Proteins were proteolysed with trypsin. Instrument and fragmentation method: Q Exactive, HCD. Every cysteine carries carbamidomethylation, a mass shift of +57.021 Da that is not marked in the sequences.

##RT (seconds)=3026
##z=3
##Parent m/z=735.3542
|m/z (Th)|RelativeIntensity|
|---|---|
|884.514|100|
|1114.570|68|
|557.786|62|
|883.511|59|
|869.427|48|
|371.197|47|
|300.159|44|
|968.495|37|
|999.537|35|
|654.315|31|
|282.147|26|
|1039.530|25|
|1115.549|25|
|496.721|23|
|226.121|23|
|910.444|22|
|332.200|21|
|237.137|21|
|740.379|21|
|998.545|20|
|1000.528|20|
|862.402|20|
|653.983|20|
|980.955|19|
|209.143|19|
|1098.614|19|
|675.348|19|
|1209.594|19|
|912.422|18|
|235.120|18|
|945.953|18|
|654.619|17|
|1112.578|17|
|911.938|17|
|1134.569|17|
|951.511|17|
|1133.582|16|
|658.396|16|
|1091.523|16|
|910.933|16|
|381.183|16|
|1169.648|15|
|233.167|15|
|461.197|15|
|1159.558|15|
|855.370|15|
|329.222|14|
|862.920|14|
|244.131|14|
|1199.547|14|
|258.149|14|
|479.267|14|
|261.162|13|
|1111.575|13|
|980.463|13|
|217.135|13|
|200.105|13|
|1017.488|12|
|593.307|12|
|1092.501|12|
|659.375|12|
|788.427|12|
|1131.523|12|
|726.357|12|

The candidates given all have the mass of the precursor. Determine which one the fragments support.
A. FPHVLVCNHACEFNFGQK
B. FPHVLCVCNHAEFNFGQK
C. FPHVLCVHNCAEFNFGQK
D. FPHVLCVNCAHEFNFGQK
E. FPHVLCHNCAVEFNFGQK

Choice E, FPHVLCHNCAVEFNFGQK. b and y ions matched: 7 for A, 7 for B, 7 for C, 7 for D and 10 for E.

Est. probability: 0.99
Assigned peaks: a2 at 217.135 | y2-NH3 at 258.149 | y3 at 332.200 | y4 at 479.267 | y5 at 593.307 | y6 at 740.379 | y14(2+) at 862.402 | y7 at 869.427 | y15(2+) at 911.938 | y8 at 968.495 | y16(2+) at 980.463 | y9 at 1039.530 | y10 at 1199.547